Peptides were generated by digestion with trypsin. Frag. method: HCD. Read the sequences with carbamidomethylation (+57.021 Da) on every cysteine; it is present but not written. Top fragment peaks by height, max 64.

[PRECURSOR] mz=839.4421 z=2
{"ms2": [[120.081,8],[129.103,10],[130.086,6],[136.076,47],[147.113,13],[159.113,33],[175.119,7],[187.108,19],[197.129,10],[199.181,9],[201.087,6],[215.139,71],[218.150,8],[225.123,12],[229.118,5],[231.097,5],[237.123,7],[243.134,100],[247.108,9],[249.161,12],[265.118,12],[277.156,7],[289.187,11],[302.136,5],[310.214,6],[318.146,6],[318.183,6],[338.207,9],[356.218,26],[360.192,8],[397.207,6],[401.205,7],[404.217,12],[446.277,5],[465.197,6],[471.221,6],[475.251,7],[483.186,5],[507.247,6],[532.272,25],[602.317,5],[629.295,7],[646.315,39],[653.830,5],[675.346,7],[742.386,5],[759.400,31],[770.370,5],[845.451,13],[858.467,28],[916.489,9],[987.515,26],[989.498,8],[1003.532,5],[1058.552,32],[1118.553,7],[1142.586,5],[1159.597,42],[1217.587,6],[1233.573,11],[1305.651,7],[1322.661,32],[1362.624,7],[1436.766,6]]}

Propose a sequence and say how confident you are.
ELIYTAEVLNGADAAK
Est. probability: 0.99
Other contenders: nothing close

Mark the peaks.
129.10 [y1-H2O], 130.09 [y1-NH3], 136.08 [imm. Y], 147.11 [y1], 201.09 [int AE], 215.14 [a2], 218.15 [y2], 225.12 [b2-H2O], 229.12 [int EV], 237.12 [int YT-CO], 243.13 [b2], 247.11 [int YT-H2O], 249.16 [int IY-CO], 265.12 [int YT], 277.16 [int IY], 289.19 [y3], 302.14 [int TAE], 338.21 [b3-H2O], 356.22 [b3], 401.21 [int TAEV], 404.22 [y4], 465.20 [int YTAE], 475.25 [y5], 532.27 [y6], 602.32 [b5-H2O], 629.30 [y7-NH3], 646.32 [y7], 759.40 [y8], 858.47 [y9], 987.52 [y10], 1058.55 [y11], 1159.60 [y12], 1322.66 [y13]

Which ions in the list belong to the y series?
y1, y2, y3, y4, y5, y6, y7, y8, y9, y10, y11, y12 and y13.

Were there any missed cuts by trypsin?
None.

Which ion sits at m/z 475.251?
m/z 475.251 is y5: the last 5 residues (ADAAK), charge 1+.

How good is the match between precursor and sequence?
Referenced to the computed m/z of 839.4383, the error is +4.5 ppm.